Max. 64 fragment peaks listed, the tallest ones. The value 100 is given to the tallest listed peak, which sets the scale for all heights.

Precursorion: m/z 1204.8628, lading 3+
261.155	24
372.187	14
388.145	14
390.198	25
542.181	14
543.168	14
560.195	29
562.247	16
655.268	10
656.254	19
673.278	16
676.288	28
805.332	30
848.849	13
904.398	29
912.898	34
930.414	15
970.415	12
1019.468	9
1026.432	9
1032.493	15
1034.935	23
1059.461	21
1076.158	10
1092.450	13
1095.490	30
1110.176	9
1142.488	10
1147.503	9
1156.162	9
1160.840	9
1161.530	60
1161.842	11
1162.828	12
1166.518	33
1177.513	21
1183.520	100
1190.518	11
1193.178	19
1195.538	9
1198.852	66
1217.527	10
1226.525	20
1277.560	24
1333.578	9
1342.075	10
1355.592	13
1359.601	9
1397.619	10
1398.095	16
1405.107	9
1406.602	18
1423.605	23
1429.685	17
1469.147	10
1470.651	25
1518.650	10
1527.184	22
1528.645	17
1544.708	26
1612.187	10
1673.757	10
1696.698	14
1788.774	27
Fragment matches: 261.155 y2; 390.198 y3; 562.247 y5; 676.288 y6; 805.332 y7; 904.398 y8; 1032.493 y9; 1161.530 y10; 1423.605 y12; 1696.698 y15; 848.849 y15++; 912.898 y16++; 970.415 y17++; 1034.935 y18++; 1092.450 y19++; 1277.560 y23++; 1342.075 y24++; 1406.602 y25++; 1470.651 y26++; 1527.184 y27++; 1147.503 y31+++; 1166.518 y32+++; 388.145 b4; 560.195 b6; 673.278 b7; 930.414 b9; 1059.461 b10; 1217.527 b12; 1429.685 b14; 1544.708 b15; 1673.757 b16; 1788.774 b17; 1095.490 b21++; 1226.525 b23++; 1469.147 b27++; 1612.187 b30++; 372.187 y3-H2O; 1359.601 y12-CH4SO; 1026.432 y18-NH3++; 1333.578 y24-NH3++; 1398.095 y25-NH3++; 542.181 b6-H2O; 543.168 b6-NH3; 655.268 b7-H2O; 656.254 b7-NH3; 1183.520 precursor-CH4SO+++; 1198.852 precursor-H2O+++
Potential peptides:
1. DGNTGDIKEEGTLVDEDKGTDM[+15.9949]DEKVENGDENK 99%
Intensity explained: 84% | Bond coverage: 23 of 32 | Precursor neutral mass: 3611.567 Da | Residues the ladder does not order: N3-T4, G5-D6, G11-T12, L13-V14, G19-D21, M22-D23, G29-D30, N32-K33

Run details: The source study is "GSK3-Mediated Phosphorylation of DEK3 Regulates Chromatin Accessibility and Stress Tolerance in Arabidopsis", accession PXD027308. The sample material stems from Arabidopsis thaliana. Sample details: material: seedling nuclei; time: 10 days old; genotype: DEK3-GFP wild type; treatment: GFP immunoprecipitation; extract: anti-GFP pull-down of cross-linked nuclear extract. Enzyme: trypsin. Acquired on Q Exactive with HCD.